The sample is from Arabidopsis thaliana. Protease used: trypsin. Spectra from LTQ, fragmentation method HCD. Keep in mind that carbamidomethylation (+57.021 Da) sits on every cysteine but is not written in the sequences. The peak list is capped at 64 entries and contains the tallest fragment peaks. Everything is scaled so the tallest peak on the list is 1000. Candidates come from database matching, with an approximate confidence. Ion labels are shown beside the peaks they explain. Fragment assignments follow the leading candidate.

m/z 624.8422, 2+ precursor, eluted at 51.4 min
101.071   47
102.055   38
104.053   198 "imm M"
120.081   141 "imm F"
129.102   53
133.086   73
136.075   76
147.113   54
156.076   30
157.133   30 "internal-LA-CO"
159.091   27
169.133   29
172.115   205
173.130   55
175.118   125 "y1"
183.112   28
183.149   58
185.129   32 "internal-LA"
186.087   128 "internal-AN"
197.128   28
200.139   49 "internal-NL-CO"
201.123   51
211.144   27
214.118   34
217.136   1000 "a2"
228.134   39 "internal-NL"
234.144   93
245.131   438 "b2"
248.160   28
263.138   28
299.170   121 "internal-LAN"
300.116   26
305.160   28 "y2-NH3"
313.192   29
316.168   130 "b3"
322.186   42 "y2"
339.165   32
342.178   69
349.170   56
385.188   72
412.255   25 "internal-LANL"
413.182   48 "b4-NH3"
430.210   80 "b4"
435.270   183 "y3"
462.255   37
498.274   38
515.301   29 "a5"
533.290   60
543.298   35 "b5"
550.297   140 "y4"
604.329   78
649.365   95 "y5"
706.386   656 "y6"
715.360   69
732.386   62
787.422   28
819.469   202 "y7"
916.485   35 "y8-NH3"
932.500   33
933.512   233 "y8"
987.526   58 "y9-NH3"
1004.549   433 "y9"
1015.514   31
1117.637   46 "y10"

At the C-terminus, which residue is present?
Arginine (R).

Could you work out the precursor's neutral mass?
First m/z − 1.00728, then × 2: 1247.670 Da.

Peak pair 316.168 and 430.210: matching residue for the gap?
The gap amounts to 114.042; the matching residue is asparagine (N) at residue mass 114.043.

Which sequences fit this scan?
{"MLANLGVDLFR": "very strong, 99%"}

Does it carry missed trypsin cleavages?
Zero.